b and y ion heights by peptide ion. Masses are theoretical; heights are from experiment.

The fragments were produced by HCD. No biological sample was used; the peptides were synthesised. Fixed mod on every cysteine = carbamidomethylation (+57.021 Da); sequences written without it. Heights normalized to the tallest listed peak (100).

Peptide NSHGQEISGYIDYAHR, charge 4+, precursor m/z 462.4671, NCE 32
[
175.119 Th, 21 [y(1)]
192.111 Th, 1 [y(3)(2+)]
262.614 Th, 1 [b(5)(2+)]
273.643 Th, 4 [y(4)(2+)]
312.178 Th, 13 [y(2)]
327.136 Th, 6 [b(6)(2+)]
331.156 Th, 5 [y(5)(2+)]
339.141 Th, 6 [b(3)]
361.174 Th, 8 [y(9)(3+)]
383.215 Th, 24 [y(3)]
387.698 Th, 14 [y(6)(2+)]
396.163 Th, 6 [b(4)]
427.194 Th, 3 [b(8)(2+)]
469.230 Th, 16 [y(7)(2+)]
497.741 Th, 15 [y(8)(2+)]
524.221 Th, 17 [b(5)]
541.257 Th, 24 [y(9)(2+)]
546.278 Th, 49 [y(4)]
597.799 Th, 1 [y(10)(2+)]
653.264 Th, 65 [b(6)]
661.305 Th, 100 [y(5)]
662.320 Th, 29 [y(11)(2+)]
766.348 Th, 4 [b(7)]
774.389 Th, 45 [y(6)]
910.401 Th, 1 [b(9)]
937.453 Th, 5 [y(7)]
994.474 Th, 4 [y(8)]
1081.506 Th, 4 [y(9)]
]

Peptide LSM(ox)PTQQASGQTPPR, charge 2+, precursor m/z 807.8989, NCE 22
[
175.119 Th, 2 [y(1)]
272.172 Th, 5 [y(2)]
348.159 Th, 33 [b(3)]
369.224 Th, 96 [y(3)]
470.272 Th, 22 [y(4)]
546.259 Th, 5 [b(5)]
598.331 Th, 3 [y(5)]
634.323 Th, 73 [y(12)(2+)]
655.352 Th, 17 [y(6)]
674.318 Th, 9 [b(6)]
707.841 Th, 73 [y(13)(2+)]
742.384 Th, 28 [y(7)]
751.357 Th, 16 [y(14)(2+)]
802.376 Th, 15 [b(7)]
813.421 Th, 30 [y(8)]
873.413 Th, 9 [b(8)]
941.480 Th, 23 [y(9)]
960.445 Th, 5 [b(9)]
1017.467 Th, 2 [b(10)]
1069.538 Th, 12 [y(10)]
1145.526 Th, 12 [b(11)]
1170.586 Th, 4 [y(11)]
1246.573 Th, 43 [b(12)]
1267.639 Th, 100 [y(12)]
1343.626 Th, 1 [b(13)]
]

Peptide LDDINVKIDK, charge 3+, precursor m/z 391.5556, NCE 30
[
147.113 Th, 31 [y(1)]
229.118 Th, 30 [b(2)]
262.140 Th, 40 [y(2)]
344.145 Th, 20 [b(3)]
358.719 Th, 15 [y(6)(2+)]
375.224 Th, 33 [y(3)]
415.261 Th, 46 [y(7)(2+)]
472.774 Th, 27 [y(8)(2+)]
503.319 Th, 53 [y(4)]
530.288 Th, 69 [y(9)(2+)]
602.387 Th, 41 [y(5)]
716.430 Th, 100 [y(6)]
798.436 Th, 9 [b(7)]
829.514 Th, 15 [y(7)]
]

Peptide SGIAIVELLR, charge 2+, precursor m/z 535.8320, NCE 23
[
145.061 Th, 2 [b(2)]
175.119 Th, 10 [y(1)]
258.145 Th, 69 [b(3)]
288.203 Th, 11 [y(2)]
329.182 Th, 82 [b(4)]
371.745 Th, 3 [y(6)(2+)]
401.287 Th, 11 [y(3)]
407.263 Th, 7 [y(7)(2+)]
442.266 Th, 48 [b(5)]
463.805 Th, 18 [y(8)(2+)]
492.316 Th, 1 [y(9)(2+)]
530.330 Th, 37 [y(4)]
541.334 Th, 13 [b(6)]
629.398 Th, 100 [y(5)]
670.377 Th, 4 [b(7)]
742.482 Th, 57 [y(6)]
783.461 Th, 4 [b(8)]
813.519 Th, 74 [y(7)]
896.545 Th, 2 [b(9)]
926.603 Th, 1 [y(8)]
]

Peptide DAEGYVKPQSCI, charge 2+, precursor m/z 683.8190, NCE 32
[
132.102 Th, 8 [y(1)]
187.071 Th, 81 [b(2)]
292.133 Th, 24 [y(2)]
316.114 Th, 24 [b(3)]
373.135 Th, 27 [b(4)]
379.165 Th, 12 [y(3)]
507.223 Th, 4 [y(4)]
536.199 Th, 19 [b(5)]
604.276 Th, 100 [y(5)]
635.267 Th, 7 [b(6)]
732.371 Th, 60 [y(6)]
831.439 Th, 38 [y(7)]
860.415 Th, 1 [b(8)]
988.473 Th, 5 [b(9)]
994.503 Th, 11 [y(8)]
1051.524 Th, 32 [y(9)]
1075.505 Th, 4 [b(10)]
1180.567 Th, 5 [y(10)]
1235.536 Th, 2 [b(11)]
]

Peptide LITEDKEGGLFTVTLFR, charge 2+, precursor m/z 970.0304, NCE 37
[
175.119 Th, 34 [y(1)]
227.175 Th, 43 [b(2)]
322.187 Th, 9 [y(2)]
328.223 Th, 11 [b(3)]
435.271 Th, 7 [y(3)]
457.266 Th, 3 [b(4)]
536.319 Th, 20 [y(4)]
572.293 Th, 43 [b(5)]
635.388 Th, 9 [y(5)]
684.388 Th, 12 [y(12)(2+)]
736.435 Th, 21 [y(6)]
741.901 Th, 2 [y(13)(2+)]
829.430 Th, 6 [b(7)]
856.946 Th, 5 [y(15)(2+)]
883.504 Th, 30 [y(7)]
996.588 Th, 13 [y(8)]
1053.609 Th, 22 [y(9)]
1110.631 Th, 100 [y(10)]
1239.673 Th, 82 [y(11)]
1367.768 Th, 29 [y(12)]
1482.795 Th, 20 [y(13)]
1611.838 Th, 9 [y(14)]
1712.885 Th, 11 [y(15)]
]

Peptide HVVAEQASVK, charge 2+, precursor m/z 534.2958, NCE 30
[
147.113 Th, 10 [y(1)]
237.135 Th, 76 [b(2)]
246.181 Th, 5 [y(2)]
332.674 Th, 4 [b(6)(2+)]
333.213 Th, 6 [y(3)]
336.203 Th, 10 [b(3)]
368.193 Th, 4 [b(7)(2+)]
404.250 Th, 4 [y(4)]
407.240 Th, 3 [b(4)]
411.709 Th, 2 [b(8)(2+)]
532.309 Th, 5 [y(5)]
536.283 Th, 4 [b(5)]
661.352 Th, 5 [y(6)]
664.341 Th, 4 [b(6)]
732.389 Th, 21 [y(7)]
735.378 Th, 5 [b(7)]
822.410 Th, 6 [b(8)]
831.457 Th, 100 [y(8)]
921.479 Th, 2 [b(9)]
930.525 Th, 26 [y(9)]
]

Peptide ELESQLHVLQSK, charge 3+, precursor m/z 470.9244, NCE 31
[
147.113 Th, 37 [y(1)]
234.145 Th, 61 [y(2)]
243.134 Th, 14 [b(2)]
356.211 Th, 51 [y(6)(2+)]
362.203 Th, 22 [y(3)]
372.177 Th, 1 [b(3)]
412.753 Th, 38 [y(7)(2+)]
475.287 Th, 51 [y(4)]
476.782 Th, 9 [y(8)(2+)]
520.298 Th, 100 [y(9)(2+)]
525.285 Th, 2 [b(9)(2+)]
574.356 Th, 45 [y(5)]
584.820 Th, 45 [y(10)(2+)]
641.362 Th, 3 [y(11)(2+)]
711.415 Th, 47 [y(6)]
824.499 Th, 20 [y(7)]
952.557 Th, 1 [y(8)]
1039.589 Th, 1 [y(9)]
]

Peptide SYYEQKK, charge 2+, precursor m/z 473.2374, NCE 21
[
251.103 Th, 43 [b(2)]
348.190 Th, 29 [y(5)(2+)]
429.721 Th, 14 [y(6)(2+)]
532.309 Th, 14 [y(4)]
695.372 Th, 100 [y(5)]
]

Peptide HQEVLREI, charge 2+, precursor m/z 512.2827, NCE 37
[
132.102 Th, 20 [y(1)]
266.125 Th, 31 [b(2)]
382.214 Th, 12 [b(6)(2+)]
395.167 Th, 7 [b(3)]
417.246 Th, 12 [y(3)]
494.236 Th, 8 [b(4)]
530.330 Th, 15 [y(4)]
629.398 Th, 31 [y(5)]
758.441 Th, 77 [y(6)]
886.499 Th, 100 [y(7)]
]

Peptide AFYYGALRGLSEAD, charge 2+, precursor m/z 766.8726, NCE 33
[
134.045 Th, 14 [y(1)]
205.082 Th, 30 [y(2)]
219.113 Th, 68 [b(2)]
334.124 Th, 2 [y(3)]
382.176 Th, 35 [b(3)]
421.157 Th, 5 [y(4)]
545.239 Th, 2 [b(4)]
576.288 Th, 1 [y(11)(2+)]
602.261 Th, 2 [b(5)]
673.298 Th, 3 [b(6)]
747.363 Th, 16 [y(7)]
860.447 Th, 21 [y(8)]
931.484 Th, 14 [y(9)]
942.483 Th, 9 [b(8)]
988.506 Th, 100 [y(10)]
999.505 Th, 3 [b(9)]
1112.589 Th, 16 [b(10)]
1151.569 Th, 72 [y(11)]
1199.621 Th, 8 [b(11)]
1314.632 Th, 35 [y(12)]
1328.663 Th, 9 [b(12)]
]

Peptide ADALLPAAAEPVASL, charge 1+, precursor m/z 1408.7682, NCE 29
[
187.071 Th, 1 [b(2)]
219.134 Th, 2 [y(2)]
258.108 Th, 18 [b(3)]
290.171 Th, 6 [y(3)]
371.193 Th, 59 [b(4)]
389.239 Th, 1 [y(4)]
484.277 Th, 48 [b(5)]
486.292 Th, 100 [y(5)]
581.329 Th, 7 [b(6)]
615.335 Th, 12 [y(6)]
652.366 Th, 10 [b(7)]
686.372 Th, 2 [y(7)]
723.404 Th, 21 [b(8)]
757.409 Th, 3 [y(8)]
794.441 Th, 28 [b(9)]
923.483 Th, 28 [b(10)]
925.499 Th, 69 [y(10)]
1020.536 Th, 2 [b(11)]
1038.583 Th, 6 [y(11)]
1119.604 Th, 3 [b(12)]
1190.642 Th, 3 [b(13)]
1277.674 Th, 2 [b(14)]
]

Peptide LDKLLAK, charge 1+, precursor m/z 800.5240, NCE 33
[
147.113 Th, 12 [y(1)]
218.150 Th, 11 [y(2)]
229.118 Th, 4 [b(2)]
331.234 Th, 34 [y(3)]
357.213 Th, 39 [b(3)]
444.318 Th, 26 [y(4)]
470.297 Th, 100 [b(4)]
572.413 Th, 32 [y(5)]
583.381 Th, 52 [b(5)]
654.419 Th, 31 [b(6)]
687.440 Th, 4 [y(6)]
]